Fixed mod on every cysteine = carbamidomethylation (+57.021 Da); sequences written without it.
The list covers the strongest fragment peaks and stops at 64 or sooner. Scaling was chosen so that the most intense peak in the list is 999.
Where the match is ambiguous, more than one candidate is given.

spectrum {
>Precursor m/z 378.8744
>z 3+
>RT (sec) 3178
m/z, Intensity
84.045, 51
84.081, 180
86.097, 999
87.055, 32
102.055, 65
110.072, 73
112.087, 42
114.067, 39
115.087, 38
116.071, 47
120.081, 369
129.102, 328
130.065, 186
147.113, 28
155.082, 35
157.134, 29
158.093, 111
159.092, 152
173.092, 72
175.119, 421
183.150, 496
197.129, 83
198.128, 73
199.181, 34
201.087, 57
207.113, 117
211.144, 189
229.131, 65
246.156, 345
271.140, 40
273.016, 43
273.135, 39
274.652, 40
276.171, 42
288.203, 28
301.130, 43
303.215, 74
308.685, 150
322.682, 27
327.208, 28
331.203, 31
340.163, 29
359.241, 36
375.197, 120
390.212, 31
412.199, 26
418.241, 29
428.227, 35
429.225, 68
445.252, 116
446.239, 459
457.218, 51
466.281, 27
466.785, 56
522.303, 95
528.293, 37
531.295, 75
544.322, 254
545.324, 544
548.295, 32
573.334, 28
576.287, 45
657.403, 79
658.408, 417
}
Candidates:
1. FKNWLAEAR	confident, 99%
Modifications: none
Molecular formula: C53H79N15O13
Theoretical neutral mass: 1133.5982 Da
Precursor mass error: +2.8 ppm
Intensity explained: 46%
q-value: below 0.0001
Residues whose order the peaks leave open: F1-K2
Annotated peaks:
* 175.119 = y1
* 246.156 = y2
* 375.197 = y3
* 446.239 = y4
* 276.171 = b2
* 390.212 = b3
* 576.287 = b4
* 158.093 = y1-NH3
* 229.131 = y2-NH3
* 428.227 = y4-H2O
* 548.295 = a4
* 429.225 = int(KNW)
* 84.045 = imm E-H2O
* 84.081 = imm K-NH3
* 86.097 = imm L/I
* 87.055 = imm N
* 102.055 = imm E
* 112.087 = imm R-NH3
* 120.081 = imm F
* 159.092 = imm W

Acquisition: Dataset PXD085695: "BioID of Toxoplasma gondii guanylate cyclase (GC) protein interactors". Sample: Toxoplasma gondii RH. Tachyzoites grown in HFF with 160 µM biotin for 18 h, lysed in RIPA; streptavidin magnetic bead capture, stringent washes, on-bead trypsin digestion; nanoLC-MS/MS on CSH C18 (2 h gradient), Q Exactive HF. Experimental condition: strain: RH; material: tachyzoites (purified from human foreskin fibroblasts); treatment: biotin 160 µM; time: 18 h; medium: D10 medium on human foreskin fibroblasts; extract: streptavidin pull-down of biotinylated proteins, on-bead trypsin digest. Proteins were cut into peptides with trypsin.